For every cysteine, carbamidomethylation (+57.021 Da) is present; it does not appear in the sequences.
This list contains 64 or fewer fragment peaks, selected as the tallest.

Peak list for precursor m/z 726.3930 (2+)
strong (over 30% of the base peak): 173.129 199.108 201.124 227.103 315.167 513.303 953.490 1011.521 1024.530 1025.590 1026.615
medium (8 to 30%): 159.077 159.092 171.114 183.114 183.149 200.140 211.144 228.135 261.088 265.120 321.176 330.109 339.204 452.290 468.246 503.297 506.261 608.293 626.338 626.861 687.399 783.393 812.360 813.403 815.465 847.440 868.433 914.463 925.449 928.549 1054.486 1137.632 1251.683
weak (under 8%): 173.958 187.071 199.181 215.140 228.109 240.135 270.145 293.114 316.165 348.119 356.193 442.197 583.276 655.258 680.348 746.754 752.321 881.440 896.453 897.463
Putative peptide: SLNIAGLSLDFSSK
Confidence: 99%
Other possibilities: none close
Molecular formula: C64H106N16O22; Theoretical neutral mass: 1450.7668 Da; Precursor mass error: +3.2 ppm; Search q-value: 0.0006; Observed mass: 1450.771 Da; Termini: one end was not made by the enzyme
Marked peaks: 173.13 = a2; 183.11 = b2-H2O; 201.12 = b2; 315.17 = b3; 321.18 = y3; 356.19 = internal NIAG; 468.25 = y4; 583.28 = y5; 626.34 = y12²⁺; 783.39 = y7; 953.49 = y9; 1024.53 = y10; 1137.63 = y11

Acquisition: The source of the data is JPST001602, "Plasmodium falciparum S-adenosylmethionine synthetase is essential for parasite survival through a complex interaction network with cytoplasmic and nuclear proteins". The sample: organism: Plasmodium falciparum; strain: NF54; extract: streptavidin pull-down of biotinylated proteins; method: nanoLC-MS/MS Orbitrap Exploris 480 DDA positive mode. The proteins underwent trypsin digestion. MS2 fragmentation method: HCD.